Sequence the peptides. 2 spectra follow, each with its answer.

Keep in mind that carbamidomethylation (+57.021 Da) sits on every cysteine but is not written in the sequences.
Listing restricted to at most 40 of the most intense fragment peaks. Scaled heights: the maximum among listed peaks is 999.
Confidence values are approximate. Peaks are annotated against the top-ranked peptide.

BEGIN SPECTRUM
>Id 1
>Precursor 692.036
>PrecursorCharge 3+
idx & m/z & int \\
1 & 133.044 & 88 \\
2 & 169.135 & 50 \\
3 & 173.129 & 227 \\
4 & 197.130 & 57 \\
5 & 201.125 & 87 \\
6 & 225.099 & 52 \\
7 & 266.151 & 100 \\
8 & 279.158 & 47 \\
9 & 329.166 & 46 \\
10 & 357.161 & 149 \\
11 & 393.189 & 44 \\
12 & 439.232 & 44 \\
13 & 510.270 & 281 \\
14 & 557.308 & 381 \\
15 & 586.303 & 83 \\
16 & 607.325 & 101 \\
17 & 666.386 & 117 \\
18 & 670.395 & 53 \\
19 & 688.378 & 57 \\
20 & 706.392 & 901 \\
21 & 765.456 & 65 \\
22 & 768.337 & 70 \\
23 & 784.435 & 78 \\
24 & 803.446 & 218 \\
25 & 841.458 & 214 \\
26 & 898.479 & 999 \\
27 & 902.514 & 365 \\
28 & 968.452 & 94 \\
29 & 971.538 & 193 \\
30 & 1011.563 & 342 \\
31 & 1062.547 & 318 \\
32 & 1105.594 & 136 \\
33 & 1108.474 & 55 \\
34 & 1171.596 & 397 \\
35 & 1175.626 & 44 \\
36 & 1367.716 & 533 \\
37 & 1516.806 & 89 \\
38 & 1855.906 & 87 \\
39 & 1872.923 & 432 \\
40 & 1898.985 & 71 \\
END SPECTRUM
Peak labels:
* 557.308 = y5+
* 279.158 = y5++
* 670.395 = y6+ +L
* 784.435 = y7+ +N
* 841.458 = y8+ +G
* 898.479 = y9+ +G
* 1011.563 = y10+ +I
* 1171.596 = y11+ +C
* 586.303 = y11++
* 1367.716 = y13+ +PV
* 225.099 = b2+ +SH
* 439.232 = b4+ +TL
* 510.270 = b5+ +A
* 607.325 = b6+ +P
* 706.392 = b7+ +V
* 803.446 = b8+ +P
* 902.514 = b9+ +V
* 1062.547 = b10+ +C
* 1175.626 = b11+ +I
* 1516.806 = b15+
* 1898.985 = b19+
* 688.378 = b7-H2O+
* 169.135 = internal PV-CO
* 197.130 = internal PV
* 357.161 = internal PVC
* 133.044 = immonium C(cam)
Sequences that fit: {"SHTLAPVPVCIGGNLPEGVR as its M+1 isotope": "near certain"}
Formula: C90H149N27O27S; Monoisotopic mass: 2072.0837 Da; Protein match: phosphoglycerate mutase (2,3-diphosphoglycerate-independent) (A0A0B6VPU9); Residues: 530-549

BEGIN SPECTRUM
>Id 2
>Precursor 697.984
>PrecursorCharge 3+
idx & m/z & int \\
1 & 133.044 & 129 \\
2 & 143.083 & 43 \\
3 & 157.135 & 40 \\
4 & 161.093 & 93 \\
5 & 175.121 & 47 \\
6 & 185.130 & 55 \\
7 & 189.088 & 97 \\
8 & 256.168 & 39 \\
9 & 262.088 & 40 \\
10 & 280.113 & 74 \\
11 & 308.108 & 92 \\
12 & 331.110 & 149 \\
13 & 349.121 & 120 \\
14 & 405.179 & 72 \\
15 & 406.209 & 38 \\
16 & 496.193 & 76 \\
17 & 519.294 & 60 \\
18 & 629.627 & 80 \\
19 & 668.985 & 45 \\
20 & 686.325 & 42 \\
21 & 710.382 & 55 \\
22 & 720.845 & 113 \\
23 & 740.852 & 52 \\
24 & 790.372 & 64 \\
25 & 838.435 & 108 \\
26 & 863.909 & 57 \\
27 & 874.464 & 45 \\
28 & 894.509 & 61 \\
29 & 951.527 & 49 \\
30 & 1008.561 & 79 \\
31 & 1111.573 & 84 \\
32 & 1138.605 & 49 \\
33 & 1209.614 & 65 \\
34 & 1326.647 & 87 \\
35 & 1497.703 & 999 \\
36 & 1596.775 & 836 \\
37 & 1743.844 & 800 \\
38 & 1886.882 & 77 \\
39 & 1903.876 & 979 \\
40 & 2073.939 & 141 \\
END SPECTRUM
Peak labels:
* 175.121 = y1+ +R
* 710.382 = y5+
* 838.435 = y6+ +Q
* 951.527 = y7+ +I
* 1111.573 = y8+ +C
* 1326.647 = y10+ +NT
* 720.845 = y11++ +N
* 1497.703 = y12+ +G
* 1596.775 = y13+ +V
* 1743.844 = y14+ +F
* 1903.876 = y15+ +C
* 668.985 = y16+++ +T
* 189.088 = b2+ +ST
* 349.121 = b3+ +C
* 496.193 = b4+ +F
* 740.852 = y12-NH3++
* 790.372 = y13-NH3++
* 863.909 = y14-NH3++
* 1886.882 = y15-NH3+
* 331.110 = b3-H2O+
* 161.093 = a2+
* 262.088 = internal TC
* 280.113 = internal CF-CO
* 308.108 = internal CF
* 133.044 = immonium C(cam)
Sequences that fit: {"STCFVGNNTCIQEMFKR": "near certain"}
Formula: C87H138N26O28S3; Monoisotopic mass: 2090.9336 Da; Protein match: Tubulin beta chain (Btub, D9YM19); Residues: 357-373

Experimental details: Sample from Diplonema papillatum. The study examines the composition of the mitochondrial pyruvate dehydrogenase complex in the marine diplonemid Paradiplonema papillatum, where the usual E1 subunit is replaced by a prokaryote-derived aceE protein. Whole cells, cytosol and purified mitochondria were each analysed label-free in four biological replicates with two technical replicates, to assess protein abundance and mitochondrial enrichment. Experimental condition: strain: ATCC 50162; material: cells; medium: ocean salt medium with 1% horse serum and 0.04% yeast extract; time: late exponential phase. Proteins were subjected to digestion with trypsin. These spectra were measured on LTQ Orbitrap Elite. These are deconvoluted peaks, so an ion of higher charge, the precursor included, can appear at its 1+ m/z.